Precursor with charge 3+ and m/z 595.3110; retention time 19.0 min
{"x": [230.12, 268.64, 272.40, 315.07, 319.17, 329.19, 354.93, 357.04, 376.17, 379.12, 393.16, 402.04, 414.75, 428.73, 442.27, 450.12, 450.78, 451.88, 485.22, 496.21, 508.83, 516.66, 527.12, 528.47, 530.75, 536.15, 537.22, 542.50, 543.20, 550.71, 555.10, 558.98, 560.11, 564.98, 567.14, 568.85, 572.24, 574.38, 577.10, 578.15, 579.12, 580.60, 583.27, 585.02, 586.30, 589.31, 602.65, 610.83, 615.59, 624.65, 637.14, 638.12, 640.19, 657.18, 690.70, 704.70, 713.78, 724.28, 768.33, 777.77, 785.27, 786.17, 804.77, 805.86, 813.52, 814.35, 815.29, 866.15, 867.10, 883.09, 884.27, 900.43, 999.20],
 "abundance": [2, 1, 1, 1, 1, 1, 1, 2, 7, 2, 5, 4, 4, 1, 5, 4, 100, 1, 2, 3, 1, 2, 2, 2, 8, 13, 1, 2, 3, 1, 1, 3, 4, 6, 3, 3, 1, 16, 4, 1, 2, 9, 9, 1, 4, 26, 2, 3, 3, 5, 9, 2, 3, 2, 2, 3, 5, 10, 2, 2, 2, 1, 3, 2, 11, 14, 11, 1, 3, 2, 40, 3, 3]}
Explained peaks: [(376.17, "y1"), (536.15, "y2"), (637.14, "y3"), (724.28, "y4"), (884.27, "y5"), (393.16, "b5++"), (900.43, "b6"), (450.78, "b6++"), (530.75, "b7++"), (574.38, "b8++"), (624.65, "b9++"), (704.70, "b10++"), (768.33, "b5-NH3"), (589.31, "p-H2O+++"), (537.22, "y2 isotope"), (638.12, "y3 isotope")]
Proposed peptide: [TMT6plex]-RGTIQDC[Carbamidomethyl]STC[Carbamidomethyl]K[TMT6plex], very strong
Precursor error: -0.6 ppm
Share of listed intensity explained: 58%
Backbone bonds with an ion: 6 of 10
Source protein: Integrin alpha-1 (Itga1, Q3V3R4)
Location: 1056-1066
Taxon: Mus musculus
Order not shown by the fragments: R1-Q5

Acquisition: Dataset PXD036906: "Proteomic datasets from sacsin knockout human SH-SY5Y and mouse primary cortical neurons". Organism(s): Mus musculus. Enzyme used for proteolysis: trypsin. MS2 fragmentation method: CID. Fragments were measured at unit resolution, so match them within 0.5 m/z.